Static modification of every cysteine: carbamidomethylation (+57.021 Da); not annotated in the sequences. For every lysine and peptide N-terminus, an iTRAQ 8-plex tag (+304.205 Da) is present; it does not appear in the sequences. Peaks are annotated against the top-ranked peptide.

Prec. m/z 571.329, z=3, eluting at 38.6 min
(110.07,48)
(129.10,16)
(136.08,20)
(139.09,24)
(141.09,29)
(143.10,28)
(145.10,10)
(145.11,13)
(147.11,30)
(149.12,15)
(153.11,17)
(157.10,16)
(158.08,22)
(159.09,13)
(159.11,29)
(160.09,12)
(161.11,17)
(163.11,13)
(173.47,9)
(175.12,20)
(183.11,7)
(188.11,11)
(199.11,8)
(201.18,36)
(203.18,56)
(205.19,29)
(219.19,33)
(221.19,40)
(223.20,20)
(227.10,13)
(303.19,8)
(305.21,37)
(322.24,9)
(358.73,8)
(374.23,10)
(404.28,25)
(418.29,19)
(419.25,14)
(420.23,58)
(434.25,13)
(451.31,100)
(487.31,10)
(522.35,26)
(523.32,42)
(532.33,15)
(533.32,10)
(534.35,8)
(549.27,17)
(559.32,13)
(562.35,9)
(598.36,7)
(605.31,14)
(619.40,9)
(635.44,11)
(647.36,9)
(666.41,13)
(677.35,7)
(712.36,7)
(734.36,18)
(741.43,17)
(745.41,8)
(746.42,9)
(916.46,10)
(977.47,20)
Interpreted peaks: y1 at 451.31, y2 at 522.35, y3 at 619.40, y4^2 at 358.73, y9^2 at 598.36, b1 at 420.23, b4 at 745.41
Peptide matches:
#1 DPIDPPGPPAK	0.99
Calculated monoisotopic mass: 1710.9766 Da; Matched intensity: 17%; Bond coverage: 7 of 10; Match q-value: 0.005; Precursor neutral mass: 1710.965 Da; Termini: one end was not made by the enzyme; Order not shown by the fragments: I3-D4, P5-G7

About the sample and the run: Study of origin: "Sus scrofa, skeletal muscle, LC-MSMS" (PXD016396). Sample from Sus scrofa domesticus. Weaned piglets were fed a control diet (1.31% lysine), a lysine-deficient diet (0.83%), or a lysine-deficient diet followed by rescue with the control level, to test whether satellite cells and the mTORC1 pathway mediate lysine-driven muscle growth. Longissimus dorsi muscle from day 28 was analysed by 8-plex iTRAQ proteomics, with the three diet groups multiplexed in each run. Sample conditions: run type: fraction series; strain: Duroc x Landrace x Large White crossbred; material: longissimus dorsi skeletal muscle; multiplexed diets: control (1.31% lysine), lysine deficiency (0.83% lysine), lysine rescue, pooled reference; fraction: 8. For digestion, trypsin was used. Data were collected with HCD fragmentation on Orbitrap Fusion.